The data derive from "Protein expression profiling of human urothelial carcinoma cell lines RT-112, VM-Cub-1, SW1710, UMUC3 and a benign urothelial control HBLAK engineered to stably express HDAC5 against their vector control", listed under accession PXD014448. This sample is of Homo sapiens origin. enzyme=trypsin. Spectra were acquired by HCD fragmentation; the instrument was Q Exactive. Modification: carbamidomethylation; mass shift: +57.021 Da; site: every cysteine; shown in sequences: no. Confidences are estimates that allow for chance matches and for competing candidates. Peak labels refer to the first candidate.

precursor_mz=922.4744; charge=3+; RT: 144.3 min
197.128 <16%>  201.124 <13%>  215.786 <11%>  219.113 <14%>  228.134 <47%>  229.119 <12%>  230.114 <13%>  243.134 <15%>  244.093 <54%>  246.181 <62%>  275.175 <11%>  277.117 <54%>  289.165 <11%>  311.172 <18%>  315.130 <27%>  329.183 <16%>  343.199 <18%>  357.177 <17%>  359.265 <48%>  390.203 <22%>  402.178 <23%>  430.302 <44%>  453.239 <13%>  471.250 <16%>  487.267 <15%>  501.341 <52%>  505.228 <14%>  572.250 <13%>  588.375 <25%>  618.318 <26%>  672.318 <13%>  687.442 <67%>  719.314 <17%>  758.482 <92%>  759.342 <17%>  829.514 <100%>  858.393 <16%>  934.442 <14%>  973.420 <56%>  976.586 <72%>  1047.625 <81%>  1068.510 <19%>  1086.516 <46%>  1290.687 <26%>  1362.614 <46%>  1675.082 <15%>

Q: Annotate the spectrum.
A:
201.124: SL internal
219.113: AF internal
228.134: IN internal
229.119: DI internal
230.114: SAA internal
243.134: LE internal
244.093: NE internal
246.181: y2
277.117: FE internal
315.130: NEA internal
329.183: AAVS internal
343.199: SAAI internal
357.177: EIN internal
359.265: y3
390.203: IFE internal
402.178: b4
430.302: y4
501.341: y5
505.228: DIFE internal
588.375: y6
687.442: y7
758.482: y8
759.342: b7
829.514: y9
858.393: b8
973.420: b9
976.586: y10
1047.625: y11
1068.510: b10-18
1086.516: b10
1290.687: y13
1362.614: b12

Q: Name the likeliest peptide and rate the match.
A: AGWSLEDVDIFEINEAFAAVSAAIVK
Estimated confidence: almost certain

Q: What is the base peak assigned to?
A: What appears at m/z 829.514 is y9, namely the last 9 residues (AAVSAAIVK), charge 1+.

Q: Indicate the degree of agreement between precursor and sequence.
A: The mass error is +2.0 ppm, as the calculated m/z is 922.4726.